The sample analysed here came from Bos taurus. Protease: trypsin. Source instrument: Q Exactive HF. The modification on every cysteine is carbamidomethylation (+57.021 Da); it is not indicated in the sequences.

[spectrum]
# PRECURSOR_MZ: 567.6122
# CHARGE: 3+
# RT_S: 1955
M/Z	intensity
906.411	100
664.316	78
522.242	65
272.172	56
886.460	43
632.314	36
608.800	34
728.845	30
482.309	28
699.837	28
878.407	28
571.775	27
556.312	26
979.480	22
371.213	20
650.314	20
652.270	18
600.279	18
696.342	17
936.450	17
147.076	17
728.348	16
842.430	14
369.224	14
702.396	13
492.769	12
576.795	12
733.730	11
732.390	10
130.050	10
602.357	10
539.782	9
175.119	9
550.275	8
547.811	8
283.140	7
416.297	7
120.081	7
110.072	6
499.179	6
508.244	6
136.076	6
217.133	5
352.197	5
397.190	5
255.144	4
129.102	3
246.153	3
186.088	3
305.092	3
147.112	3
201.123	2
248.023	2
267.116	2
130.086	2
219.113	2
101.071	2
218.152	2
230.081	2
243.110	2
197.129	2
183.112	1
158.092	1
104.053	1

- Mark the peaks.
  147.076: y(1) +Q, 906.411: b(7), 522.242: b(8) 2+ +H, 571.775: b(9) 2+ +V, 600.279: b(10) 2+ +G, 664.316: b(11) 2+ +Q, 699.837: b(12) 2+ +A, 728.348: b(13) 2+ +G, 130.050: y(1)-NH3, 979.480: b(8)-CH4SO, 101.071: imm. Q, 104.053: imm. M, 110.072: imm. H

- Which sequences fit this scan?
  1. M(+15.99)RECISIHVGQAGVQ, 99%

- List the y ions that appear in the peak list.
  y1.

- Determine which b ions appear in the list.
  b7, b8, b9, b10, b11, b12 and b13.